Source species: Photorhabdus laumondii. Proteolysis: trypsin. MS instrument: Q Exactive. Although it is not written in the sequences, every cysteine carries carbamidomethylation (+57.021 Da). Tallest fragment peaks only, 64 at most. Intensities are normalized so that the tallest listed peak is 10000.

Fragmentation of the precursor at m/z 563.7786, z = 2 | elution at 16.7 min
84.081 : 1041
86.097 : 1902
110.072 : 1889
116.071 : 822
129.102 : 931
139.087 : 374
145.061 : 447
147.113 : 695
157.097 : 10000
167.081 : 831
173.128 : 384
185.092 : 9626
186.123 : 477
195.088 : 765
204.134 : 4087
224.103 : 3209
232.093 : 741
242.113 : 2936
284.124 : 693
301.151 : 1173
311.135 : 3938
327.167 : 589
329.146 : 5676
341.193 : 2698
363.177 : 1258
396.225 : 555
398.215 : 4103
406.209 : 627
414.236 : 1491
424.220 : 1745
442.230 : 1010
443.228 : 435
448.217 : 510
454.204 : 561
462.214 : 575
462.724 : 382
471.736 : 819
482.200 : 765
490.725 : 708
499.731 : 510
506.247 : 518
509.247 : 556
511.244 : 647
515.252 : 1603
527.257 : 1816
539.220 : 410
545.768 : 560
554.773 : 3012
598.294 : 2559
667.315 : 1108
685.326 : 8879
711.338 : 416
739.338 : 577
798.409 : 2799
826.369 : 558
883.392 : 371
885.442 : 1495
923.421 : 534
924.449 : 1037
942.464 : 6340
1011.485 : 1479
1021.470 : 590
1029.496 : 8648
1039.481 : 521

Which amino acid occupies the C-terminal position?
Lysine [K].

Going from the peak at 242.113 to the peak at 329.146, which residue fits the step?
The spacing comes out at 87.033. That corresponds to serine (S), residue mass 87.032.

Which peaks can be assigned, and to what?
* 147.113 = y1 +K
* 204.134 = y2 +G
* 341.193 = y3 +H
* 398.215 = y4 +G
* 527.257 = y5 +E
* 598.294 = y6 +A
* 685.326 = y7 +S
* 798.409 = y8 +I
* 885.442 = y9 +S
* 443.228 = y9++
* 942.464 = y10 +G
* 471.736 = y10++
* 1029.496 = y11 +S
* 515.252 = y11++
* 185.092 = b2 +PS
* 242.113 = b3 +G
* 329.146 = b4 +S
* 442.230 = b5 +I
* 923.421 = b10
* 462.214 = b10++
* 490.725 = b11++ +G
* 129.102 = y1-H2O
* 186.123 = y2-H2O
* 509.247 = y5-H2O
* 667.315 = y7-H2O
* 924.449 = y10-H2O
* 1011.485 = y11-H2O
* 506.247 = y11-H2O++
* 167.081 = b2-H2O
* 224.103 = b3-H2O
* 311.135 = b4-H2O
* 424.220 = b5-H2O
* 157.097 = a2
* 301.151 = a4
* 414.236 = a5
* 554.773 = p-H2O++
* 145.061 = SG internal
* 195.088 = GH internal
* 232.093 = SGS internal
* 84.081 = Imm-K-NH3
* 86.097 = Imm-L/I
* 110.072 = Imm-H
* 462.724 = b10++ M+1

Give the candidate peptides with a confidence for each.
PSGSISAEGHGK, secure

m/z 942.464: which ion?
m/z 942.464 = y10; the last 10 residues (GSISAEGHGK), charge 1+.

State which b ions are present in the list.
b2, b3, b4, b5, b10 and b11.

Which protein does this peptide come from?
Outer membrane protein A (ompA, A0A6L9JDQ2), residues 310 to 321.